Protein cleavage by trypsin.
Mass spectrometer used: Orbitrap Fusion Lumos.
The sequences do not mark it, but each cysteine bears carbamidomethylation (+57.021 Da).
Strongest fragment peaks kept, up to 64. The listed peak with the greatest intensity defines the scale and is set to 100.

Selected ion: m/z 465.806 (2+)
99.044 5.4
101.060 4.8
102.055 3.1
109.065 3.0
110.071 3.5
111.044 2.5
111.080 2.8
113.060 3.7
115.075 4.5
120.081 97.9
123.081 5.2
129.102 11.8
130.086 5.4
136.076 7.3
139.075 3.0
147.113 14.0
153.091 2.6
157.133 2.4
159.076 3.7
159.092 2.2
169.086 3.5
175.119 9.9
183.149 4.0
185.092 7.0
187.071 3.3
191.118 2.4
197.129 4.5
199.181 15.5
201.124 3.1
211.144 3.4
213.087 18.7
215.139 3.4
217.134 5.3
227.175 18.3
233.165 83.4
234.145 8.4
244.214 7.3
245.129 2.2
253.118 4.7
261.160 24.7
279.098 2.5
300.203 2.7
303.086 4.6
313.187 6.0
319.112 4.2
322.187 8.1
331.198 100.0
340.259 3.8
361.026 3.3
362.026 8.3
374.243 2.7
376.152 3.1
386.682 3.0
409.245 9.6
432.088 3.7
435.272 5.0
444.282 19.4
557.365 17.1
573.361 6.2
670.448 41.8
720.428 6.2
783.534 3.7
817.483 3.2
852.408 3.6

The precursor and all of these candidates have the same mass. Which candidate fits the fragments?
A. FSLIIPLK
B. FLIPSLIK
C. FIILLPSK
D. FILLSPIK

Pick C, FIILLPSK. Matching b and y ions: 2 for A, 6 for B, 9 for C and 7 for D.

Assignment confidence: 0.99
Peak labels:
331.198: y3+
120.081: imm. F
233.165: a2+
670.448: y6+
261.160: b2+
444.282: y4+
227.175: int. II
557.365: y5+
199.181: int. II-CO
147.113: y1+
129.102: y1-H2O+
234.145: y2+
185.092: int. PS
313.187: y3-H2O+
130.086: y1-NH3+
183.149: int. LP-CO
340.259: int. IIL
783.534: y7+
211.144: int. LP
374.243: b3+